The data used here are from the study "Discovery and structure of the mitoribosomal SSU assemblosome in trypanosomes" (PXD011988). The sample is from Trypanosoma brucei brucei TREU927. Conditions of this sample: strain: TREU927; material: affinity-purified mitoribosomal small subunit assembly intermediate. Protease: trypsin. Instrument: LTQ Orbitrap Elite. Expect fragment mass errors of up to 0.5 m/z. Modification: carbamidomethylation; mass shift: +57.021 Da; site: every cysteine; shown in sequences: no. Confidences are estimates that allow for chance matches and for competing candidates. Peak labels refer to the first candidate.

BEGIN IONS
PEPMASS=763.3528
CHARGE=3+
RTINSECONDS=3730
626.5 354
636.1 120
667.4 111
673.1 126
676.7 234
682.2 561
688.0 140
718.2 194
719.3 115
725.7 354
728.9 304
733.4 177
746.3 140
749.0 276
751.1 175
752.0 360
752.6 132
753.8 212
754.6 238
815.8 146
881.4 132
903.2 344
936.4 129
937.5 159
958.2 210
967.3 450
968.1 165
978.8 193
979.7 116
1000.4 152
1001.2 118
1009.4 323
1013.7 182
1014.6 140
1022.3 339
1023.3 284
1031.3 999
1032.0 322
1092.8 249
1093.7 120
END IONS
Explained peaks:
626.5	y_5
754.6	y_6 +Q
1013.7	y_8 +CV
903.2	y_15^2
967.3	y_16^2 +Q
1031.3	y_17^2 +Q
1014.6	y_8 isotope
Best candidate: NIQQSMSETFACVQPLQLR and a calcium ion in place of two protons (+37.947 Da), position not fixed by the fragments
Chance of being right: 40%
Close rivals: none of these (60%)
Neutral mass: 2287.037 Da